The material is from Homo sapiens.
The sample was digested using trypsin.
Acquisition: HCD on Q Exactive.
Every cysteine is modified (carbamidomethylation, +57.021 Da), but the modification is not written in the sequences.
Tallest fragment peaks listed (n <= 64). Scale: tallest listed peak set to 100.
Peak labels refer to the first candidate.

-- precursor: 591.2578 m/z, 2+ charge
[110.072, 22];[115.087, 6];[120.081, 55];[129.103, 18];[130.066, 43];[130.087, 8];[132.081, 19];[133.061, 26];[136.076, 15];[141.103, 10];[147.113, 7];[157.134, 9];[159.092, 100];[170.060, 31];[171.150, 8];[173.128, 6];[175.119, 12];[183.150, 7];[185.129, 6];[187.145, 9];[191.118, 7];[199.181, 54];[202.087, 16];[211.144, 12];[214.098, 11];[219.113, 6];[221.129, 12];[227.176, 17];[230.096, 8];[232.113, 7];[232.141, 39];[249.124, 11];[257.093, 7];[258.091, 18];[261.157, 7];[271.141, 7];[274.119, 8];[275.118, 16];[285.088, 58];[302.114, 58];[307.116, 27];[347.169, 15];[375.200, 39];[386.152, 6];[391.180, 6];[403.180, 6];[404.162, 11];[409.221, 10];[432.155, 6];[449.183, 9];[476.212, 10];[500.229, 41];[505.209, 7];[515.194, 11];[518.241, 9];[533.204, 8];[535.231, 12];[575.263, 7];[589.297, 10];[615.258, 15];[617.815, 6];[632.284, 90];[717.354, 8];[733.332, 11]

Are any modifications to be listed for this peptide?
Yes. Modification(s): a diglycine remnant of ubiquitin on K7.

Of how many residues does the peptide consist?
8 residues in total.

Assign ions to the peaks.
y1 +N 133.061, y2 +K[GG] 375.200, y3 +C 535.231, y4 +P 632.284, y5 +T 733.332, b2 +WD 302.114, b3 +F 449.183, y4-NH3 615.258, a2 274.119, int. PCK[GG] 500.229, imm(F) 120.081, imm(W) 159.092

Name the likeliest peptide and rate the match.
WDFTPCK[GG]N 99%

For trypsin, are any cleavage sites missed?
No, none.

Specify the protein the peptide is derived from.
V-type proton ATPase catalytic subunit A (ATP6V1A, P38606), residues 133 to 140.

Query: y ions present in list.
y1, y2, y3, y4 and y5.